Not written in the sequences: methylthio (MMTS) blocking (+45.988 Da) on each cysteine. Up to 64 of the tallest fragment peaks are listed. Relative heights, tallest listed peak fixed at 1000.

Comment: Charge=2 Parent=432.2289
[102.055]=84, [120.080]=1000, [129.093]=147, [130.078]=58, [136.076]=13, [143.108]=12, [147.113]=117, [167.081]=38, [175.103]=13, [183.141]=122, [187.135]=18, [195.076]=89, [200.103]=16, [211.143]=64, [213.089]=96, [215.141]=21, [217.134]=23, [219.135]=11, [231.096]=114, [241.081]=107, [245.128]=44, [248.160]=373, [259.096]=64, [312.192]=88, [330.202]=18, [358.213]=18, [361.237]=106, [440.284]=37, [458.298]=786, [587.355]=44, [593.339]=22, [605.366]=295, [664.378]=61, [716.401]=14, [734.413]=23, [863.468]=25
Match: EEFPITK
Certainty: 95%
Lower-ranked matches: none
Chemical formula: C40H62N8O13 | Monoisotopic mass: 862.4436 Da | Share of listed intensity explained: 79% | Backbone bonds with an ion: 5 of 6 | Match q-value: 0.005 | Neutral mass: 862.443 Da
Identified fragments: 102.06 (a1+); 120.08 (F immonium); 147.11 (y1+); 211.14 (int(PI)); 215.14 (int(IT)); 217.13 (int(FP-CO)); 231.10 (a2+); 241.08 (b2-H2O+); 245.13 (int(FP)); 248.16 (y2+); 259.10 (b2+); 312.19 (int(PIT)); 358.21 (int(FPI)); 440.28 (y4-H2O+); 458.30 (y4+); 587.36 (y5-H2O+); 605.37 (y5+); 716.40 (y6-H2O+); 734.41 (y6+)

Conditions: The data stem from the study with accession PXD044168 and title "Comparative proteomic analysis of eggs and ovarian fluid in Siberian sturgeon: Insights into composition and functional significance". organism=Acipenser baerii. The sample was digested using trypsin. Instrument: Orbitrap Exploris 480.